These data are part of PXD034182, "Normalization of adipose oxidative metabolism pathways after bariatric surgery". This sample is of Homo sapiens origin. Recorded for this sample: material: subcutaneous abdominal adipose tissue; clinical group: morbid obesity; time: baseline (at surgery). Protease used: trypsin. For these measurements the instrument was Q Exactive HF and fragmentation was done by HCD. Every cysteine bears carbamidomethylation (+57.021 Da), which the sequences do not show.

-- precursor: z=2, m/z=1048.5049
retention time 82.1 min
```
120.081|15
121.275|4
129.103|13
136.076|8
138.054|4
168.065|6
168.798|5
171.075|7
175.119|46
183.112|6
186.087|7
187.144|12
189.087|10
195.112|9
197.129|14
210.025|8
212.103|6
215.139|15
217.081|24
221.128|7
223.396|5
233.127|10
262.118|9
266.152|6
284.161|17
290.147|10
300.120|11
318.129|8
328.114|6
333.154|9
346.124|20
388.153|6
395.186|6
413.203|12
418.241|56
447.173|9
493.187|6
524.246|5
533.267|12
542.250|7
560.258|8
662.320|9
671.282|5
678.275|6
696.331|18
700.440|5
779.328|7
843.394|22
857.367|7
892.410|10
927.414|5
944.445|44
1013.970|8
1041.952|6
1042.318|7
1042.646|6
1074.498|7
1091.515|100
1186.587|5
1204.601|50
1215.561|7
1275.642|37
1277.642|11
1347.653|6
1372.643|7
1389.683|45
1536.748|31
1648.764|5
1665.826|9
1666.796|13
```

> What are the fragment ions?
ion	m/z
y8	1091.515
y3	418.241
y9	1204.601
y1	175.119
y11	1389.683
y7	944.445
y10	1275.642
y12	1536.748
internal-SE	217.081
y6	843.394
internal-SEE	346.124
y5	696.331
b3-H2O	284.161
imm(F)	120.081
b2	215.139
b2-H2O	197.129
y4	533.267
b4-H2O	413.203
a2	187.144
internal-TSE-H2O	300.120
b8	892.410
y2	290.147
internal-TS	189.087
internal-FNA	333.154
internal-FN	262.118
internal-TSEE	447.173
internal-TSE	318.129
imm(Y)	136.076
b5	560.258
y11-NH3	1372.643
internal-NA	186.087
y8-NH3	1074.498
b5-H2O	542.250
internal-TS-H2O	171.075
internal-SEE-H2O	328.114
y13-NH3	1648.764
y7-NH3	927.414
y9-H2O	1186.587

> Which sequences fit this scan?
1) LTSEEFNAIFTFYDKDR	confident

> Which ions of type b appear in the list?
b2, b5 and b8.

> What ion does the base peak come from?
The ion at m/z 1091.515 is y8, corresponding to the last 8 residues (FTFYDKDR), charge 1+.

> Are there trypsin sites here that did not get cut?
Cleavage did not occur after K15; the total is 1.

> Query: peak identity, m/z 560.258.
Assignment for m/z 560.258: b5, i.e. the first 5 residues (LTSEE), charge 1+.